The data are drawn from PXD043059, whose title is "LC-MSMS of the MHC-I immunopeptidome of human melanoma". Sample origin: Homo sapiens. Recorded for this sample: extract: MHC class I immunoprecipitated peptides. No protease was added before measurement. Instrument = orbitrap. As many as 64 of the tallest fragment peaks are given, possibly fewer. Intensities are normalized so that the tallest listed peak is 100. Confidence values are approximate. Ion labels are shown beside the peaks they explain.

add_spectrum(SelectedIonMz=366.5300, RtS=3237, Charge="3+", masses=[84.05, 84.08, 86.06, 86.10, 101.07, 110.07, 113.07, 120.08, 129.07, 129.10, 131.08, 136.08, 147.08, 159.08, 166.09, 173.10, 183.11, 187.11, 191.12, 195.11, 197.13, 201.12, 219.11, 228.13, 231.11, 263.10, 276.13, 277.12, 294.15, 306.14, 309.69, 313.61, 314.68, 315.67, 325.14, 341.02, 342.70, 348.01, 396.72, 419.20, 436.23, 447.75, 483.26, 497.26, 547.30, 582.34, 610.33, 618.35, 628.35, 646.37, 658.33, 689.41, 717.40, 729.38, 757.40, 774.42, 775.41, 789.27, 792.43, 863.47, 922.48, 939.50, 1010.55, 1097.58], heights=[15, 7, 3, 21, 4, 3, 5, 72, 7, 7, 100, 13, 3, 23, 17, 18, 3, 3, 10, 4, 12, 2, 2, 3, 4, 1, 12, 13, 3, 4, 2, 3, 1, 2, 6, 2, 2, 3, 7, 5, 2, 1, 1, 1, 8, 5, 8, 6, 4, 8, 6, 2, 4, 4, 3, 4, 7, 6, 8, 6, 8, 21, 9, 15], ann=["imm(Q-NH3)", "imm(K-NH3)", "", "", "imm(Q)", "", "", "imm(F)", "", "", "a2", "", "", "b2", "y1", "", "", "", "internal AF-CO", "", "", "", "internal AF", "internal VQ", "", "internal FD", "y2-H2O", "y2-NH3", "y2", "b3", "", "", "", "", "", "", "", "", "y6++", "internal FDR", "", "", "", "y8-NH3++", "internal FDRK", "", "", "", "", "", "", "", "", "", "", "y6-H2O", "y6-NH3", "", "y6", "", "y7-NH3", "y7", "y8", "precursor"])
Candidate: SAFDRKVQF (very high, 99%)
Monoisotopic mass: 1096.5665 Da | Explained intensity: 66% | Cleavages seen: 5 of 8 | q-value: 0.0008 | Source protein: Trafficking protein particle complex subunit 2 (TRAPPC2, P0DI81) | Protein's organism: Homo sapiens | Observed mass: 1096.568 Da